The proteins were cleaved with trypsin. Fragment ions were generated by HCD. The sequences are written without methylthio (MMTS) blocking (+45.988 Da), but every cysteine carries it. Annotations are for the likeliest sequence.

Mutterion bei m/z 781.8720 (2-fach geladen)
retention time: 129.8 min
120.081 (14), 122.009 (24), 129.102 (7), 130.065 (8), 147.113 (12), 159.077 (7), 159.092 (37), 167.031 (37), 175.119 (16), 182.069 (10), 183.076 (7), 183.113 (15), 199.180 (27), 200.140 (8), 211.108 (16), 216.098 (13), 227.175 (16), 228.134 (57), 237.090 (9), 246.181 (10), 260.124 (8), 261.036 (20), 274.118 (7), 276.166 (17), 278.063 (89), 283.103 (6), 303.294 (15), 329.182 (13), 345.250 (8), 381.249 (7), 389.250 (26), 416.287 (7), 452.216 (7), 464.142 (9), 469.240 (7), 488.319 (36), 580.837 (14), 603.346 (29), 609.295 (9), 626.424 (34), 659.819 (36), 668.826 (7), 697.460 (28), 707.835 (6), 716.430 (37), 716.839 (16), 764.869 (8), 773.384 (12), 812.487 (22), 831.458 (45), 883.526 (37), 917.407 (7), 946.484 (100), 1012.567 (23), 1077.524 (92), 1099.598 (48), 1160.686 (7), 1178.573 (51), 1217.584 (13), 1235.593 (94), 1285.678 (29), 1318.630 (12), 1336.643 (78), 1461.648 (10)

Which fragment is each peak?
y1 +K 147.113
y2 +V 246.181
y3 +V 345.250
y4 +A 416.287
y6 +PL 626.424
y7 +A 697.460
y8 +D 812.487
y9 +A 883.526
y10 +E 1012.567
y11 +S 1099.598
y12 +W 1285.678
b2 +CQ 278.063
b3 +W 464.142
y1-H2O 129.102
b2-NH3 261.036
a1 122.009
internal PLAV 381.249
imm. W 159.092

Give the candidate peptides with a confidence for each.
CQWSEADAPLAVVK (confidence 0.99)
Further peaks fit a co-eluting peptide: LNTGTMDDLDVLTR, charge 2, m/z 782.39; its peaks: y1 175.119, b2 228.134, y2 276.166, b3 329.182, y3 389.250, y4 488.319, y5 603.346, y6 716.430, y7 831.458, y8 946.484, y9 1077.524, y10 1178.573, y11 1235.593, y12 1336.643